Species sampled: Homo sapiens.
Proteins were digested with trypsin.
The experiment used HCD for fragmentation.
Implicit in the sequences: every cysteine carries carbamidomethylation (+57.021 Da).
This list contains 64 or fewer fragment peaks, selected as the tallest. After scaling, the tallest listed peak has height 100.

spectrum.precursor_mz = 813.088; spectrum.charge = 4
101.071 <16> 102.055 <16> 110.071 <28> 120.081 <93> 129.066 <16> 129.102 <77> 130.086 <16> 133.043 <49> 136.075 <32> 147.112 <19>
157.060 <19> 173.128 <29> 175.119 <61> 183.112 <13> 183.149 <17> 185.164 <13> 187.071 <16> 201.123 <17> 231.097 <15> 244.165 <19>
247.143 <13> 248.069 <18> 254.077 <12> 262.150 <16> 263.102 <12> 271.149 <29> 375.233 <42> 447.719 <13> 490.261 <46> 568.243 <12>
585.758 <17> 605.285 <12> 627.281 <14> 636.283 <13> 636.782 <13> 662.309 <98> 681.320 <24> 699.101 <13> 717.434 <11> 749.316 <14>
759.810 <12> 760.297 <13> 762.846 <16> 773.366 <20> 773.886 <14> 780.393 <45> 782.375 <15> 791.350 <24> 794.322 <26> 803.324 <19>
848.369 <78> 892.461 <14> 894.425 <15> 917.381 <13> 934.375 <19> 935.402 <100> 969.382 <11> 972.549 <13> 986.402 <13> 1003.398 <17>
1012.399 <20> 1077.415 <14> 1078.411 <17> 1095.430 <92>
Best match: NRHCLVNM[+15.9949]ETSCSFDSSICSGEGDDSLR
Reliability: 99%
Formula: C126H201N41O52S4
Intensity explained: 73%
Cleavages seen: 20 of 27
Source protein: Wings apart-like protein homolog (WAPL, Q7Z5K2)
Position in protein: 998-1025
Species: Homo sapiens
Stretches of unproven order: N1-R2, H3-C4, M8-E9, S11-C12, S16-I18, S26-L27
Peak identities:
102.055: immonium E
110.071: immonium H
120.081: immonium F
133.043: immonium C(cam)
173.128: SI-CO internal
175.119: y1
183.112: SI-H2O internal
187.071: GE internal
201.123: SI internal
231.097: ET internal
248.069: SC internal
263.102: FD internal
271.149: b2
375.233: y3
447.719: b7++
490.261: y4
568.243: b4
585.758: b9++
605.285: y5
627.281: b10-H2O++
636.283: b10++
636.782: b10++ 13C
662.309: y6
681.320: b5
749.316: y14++
759.810: b12++
780.393: b6
791.350: y7
794.322: b13-H2O++
803.324: b13++
848.369: y8
894.425: b7
917.381: y9-H2O
934.375: b15++
935.402: y9
969.382: b16-NH3++
1012.399: b17-H2O++
1077.415: y10-H2O
1078.411: y10-NH3
1095.430: y10